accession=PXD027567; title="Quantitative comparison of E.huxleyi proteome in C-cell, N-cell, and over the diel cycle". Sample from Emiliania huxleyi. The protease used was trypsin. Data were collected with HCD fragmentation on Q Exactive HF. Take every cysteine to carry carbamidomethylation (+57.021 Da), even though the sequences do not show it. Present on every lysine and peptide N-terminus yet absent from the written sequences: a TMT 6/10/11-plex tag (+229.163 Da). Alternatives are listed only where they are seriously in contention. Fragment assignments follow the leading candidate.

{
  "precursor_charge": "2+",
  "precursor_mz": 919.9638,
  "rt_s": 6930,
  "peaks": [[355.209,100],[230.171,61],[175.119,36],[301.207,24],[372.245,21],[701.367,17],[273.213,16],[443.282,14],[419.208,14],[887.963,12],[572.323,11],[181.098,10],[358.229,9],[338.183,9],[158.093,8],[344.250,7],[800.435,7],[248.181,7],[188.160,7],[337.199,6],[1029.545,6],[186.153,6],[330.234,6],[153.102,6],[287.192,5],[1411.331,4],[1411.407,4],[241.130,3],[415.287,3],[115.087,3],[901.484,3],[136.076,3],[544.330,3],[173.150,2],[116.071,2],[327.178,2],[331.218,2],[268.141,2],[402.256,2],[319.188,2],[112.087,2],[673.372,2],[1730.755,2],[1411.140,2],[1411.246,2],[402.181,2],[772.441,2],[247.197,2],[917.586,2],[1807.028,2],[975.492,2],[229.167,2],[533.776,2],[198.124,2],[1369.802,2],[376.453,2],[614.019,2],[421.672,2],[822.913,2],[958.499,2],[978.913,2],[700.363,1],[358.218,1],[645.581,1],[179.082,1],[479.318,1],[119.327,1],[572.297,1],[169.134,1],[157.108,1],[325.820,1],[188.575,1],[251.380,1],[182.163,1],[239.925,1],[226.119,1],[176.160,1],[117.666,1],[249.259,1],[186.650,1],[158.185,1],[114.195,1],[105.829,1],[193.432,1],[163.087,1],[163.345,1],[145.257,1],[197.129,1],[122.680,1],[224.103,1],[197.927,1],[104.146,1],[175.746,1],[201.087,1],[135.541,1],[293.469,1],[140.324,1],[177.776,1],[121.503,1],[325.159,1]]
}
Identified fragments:
y1 +R	175.119
y3 +PM(+15.99)	419.208
b1 +A	301.207
b2 +A	372.245
b3 +A	443.282
b4 +E	572.323
b5 +E	701.367
b6 +V	800.435
b7 +T	901.484
b8 +G	958.499
b9 +A	1029.545
y1-H2O	157.108
y1-NH3	158.093
y3-CH4SO	355.209
y3-NH3	402.181
y9-CH4SO	975.492
a1	273.213
a2	344.250
a3	415.287
a4	544.330
a5	673.372
a6	772.441
precursor-CH4SO++	887.963
R-NH3 immonium	112.087
Y immonium	136.076
cleaved tag	230.171
Top candidate: AAAEEVTGAYIDPM(+15.99)R (confident, 99%)
Mods: oxidation on M14
Theoretical neutral mass: 1837.9083 Da
Precursor mass error: +2.6 ppm
Backbone bonds with an ion: 11 of 14
Order not fixed by the main ion series: Y10-D12, P13-M14